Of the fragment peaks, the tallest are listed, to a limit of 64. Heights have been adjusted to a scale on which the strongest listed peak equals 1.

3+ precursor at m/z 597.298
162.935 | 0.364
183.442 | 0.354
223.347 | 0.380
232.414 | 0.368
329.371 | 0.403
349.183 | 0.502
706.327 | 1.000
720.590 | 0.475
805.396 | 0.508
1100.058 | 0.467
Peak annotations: y3 at 349.183; y6 at 706.327; y7 at 805.396
Possible sequences:
#1 EDQLDTVLAVLEDSSR 60%
#2 none of these 40%
Measured neutral mass: 1788.872 Da

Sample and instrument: The sample derives from Homo sapiens. Recorded for this sample: material: cells; extract: streptavidin pull-down of biotinylated proteins. Proteins were subjected to digestion with trypsin. Spectrometer: Q Exactive HF. Where isotope peaks gave a fragment's charge, it was converted to its singly charged m/z.